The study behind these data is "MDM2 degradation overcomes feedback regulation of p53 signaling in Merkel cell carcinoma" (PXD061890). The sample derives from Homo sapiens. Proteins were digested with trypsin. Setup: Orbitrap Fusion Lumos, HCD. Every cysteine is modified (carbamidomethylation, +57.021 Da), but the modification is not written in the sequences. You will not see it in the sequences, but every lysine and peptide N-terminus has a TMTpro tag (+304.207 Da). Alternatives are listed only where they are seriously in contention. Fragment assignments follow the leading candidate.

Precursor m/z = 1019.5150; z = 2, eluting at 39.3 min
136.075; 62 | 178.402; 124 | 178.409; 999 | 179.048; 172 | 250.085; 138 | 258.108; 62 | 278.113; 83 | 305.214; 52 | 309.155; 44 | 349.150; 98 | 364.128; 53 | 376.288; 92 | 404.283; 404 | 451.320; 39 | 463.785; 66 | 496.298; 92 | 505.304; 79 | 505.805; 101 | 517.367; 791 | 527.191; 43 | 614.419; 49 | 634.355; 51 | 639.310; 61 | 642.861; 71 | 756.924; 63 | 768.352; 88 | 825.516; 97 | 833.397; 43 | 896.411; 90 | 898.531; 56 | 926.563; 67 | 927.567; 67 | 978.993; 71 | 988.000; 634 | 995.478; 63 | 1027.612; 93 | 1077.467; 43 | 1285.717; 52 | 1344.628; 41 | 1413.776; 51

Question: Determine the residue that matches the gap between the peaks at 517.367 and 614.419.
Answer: Observed difference: 97.052. Matching residue: proline (P). Residue mass: 97.053.

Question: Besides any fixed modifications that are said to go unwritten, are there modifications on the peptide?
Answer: No.

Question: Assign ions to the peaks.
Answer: 179.05 y(1) +C | 250.09 y(2) +A | 364.13 y(3) +N | 527.19 y(4) +Y | 404.28 b(1) +V | 517.37 b(2) +L | 614.42 b(3) +P | 825.52 b(5) +PN | 926.56 b(6) +T | 1027.61 b(7) +T | 376.29 a(1) | 309.16 int PPN | 349.15 int YNA | 639.31 int PPNTTQ | 136.08 immonium Y | 305.21 tag ion | 927.57 b(6) isotope

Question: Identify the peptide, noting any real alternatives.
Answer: VLPPNTTQEQVYNAC
Match probability: 99%

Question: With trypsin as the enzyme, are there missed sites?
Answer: No missed cleavages.